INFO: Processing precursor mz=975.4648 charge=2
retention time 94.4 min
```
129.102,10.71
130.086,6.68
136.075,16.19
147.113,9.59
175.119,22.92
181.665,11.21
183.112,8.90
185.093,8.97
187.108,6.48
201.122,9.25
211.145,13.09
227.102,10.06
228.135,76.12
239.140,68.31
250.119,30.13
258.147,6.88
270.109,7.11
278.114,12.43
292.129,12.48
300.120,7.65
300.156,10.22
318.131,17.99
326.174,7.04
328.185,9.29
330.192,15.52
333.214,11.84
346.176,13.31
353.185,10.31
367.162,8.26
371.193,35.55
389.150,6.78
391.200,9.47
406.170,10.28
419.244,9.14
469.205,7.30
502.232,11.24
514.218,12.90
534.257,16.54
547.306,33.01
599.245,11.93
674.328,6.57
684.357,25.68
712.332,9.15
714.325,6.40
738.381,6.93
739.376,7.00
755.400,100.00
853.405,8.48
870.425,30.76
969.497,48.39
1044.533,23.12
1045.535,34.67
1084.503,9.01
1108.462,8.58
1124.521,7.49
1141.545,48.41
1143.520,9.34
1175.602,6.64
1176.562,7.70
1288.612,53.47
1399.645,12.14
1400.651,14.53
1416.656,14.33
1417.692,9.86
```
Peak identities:
y7+	755.400
int IN	228.135
b2-H2O+	239.140
y12+	1288.612
y11+	1141.545
y9+	969.497
b3+	371.193
y5+	547.306
y8+	870.425
int NY-CO	250.119
y6+	684.357
y1+	175.119
b4+	534.257
Imm-Y	136.075
y13-NH3+ isotope	1400.651
int YQ	292.129
int NY	278.114
y13-NH3+	1399.645
b3-H2O+	353.185
int NYQ	406.170
int INY	391.200
y3+	419.244
y8-NH3+	853.405
y11-NH3+	1124.521
Proposed peptides:
  [Acetyl]-TINYQFGDVDAHGAMIR	firm, 99%
Modifications: acetylation on the N-terminus; Molecular formula: C85H128N24O27S; Explained intensity: 63%; Neutral mass: 1948.915 Da; Order not fixed by the main ion series: T1-N3, G7-D8, G13-A14, M15-I16

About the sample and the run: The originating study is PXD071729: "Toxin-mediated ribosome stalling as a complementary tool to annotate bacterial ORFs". Species of origin: Mycobacterium tuberculosis H37Rv. Proteins were cut into peptides with trypsin. For these measurements the instrument was Orbitrap Eclipse.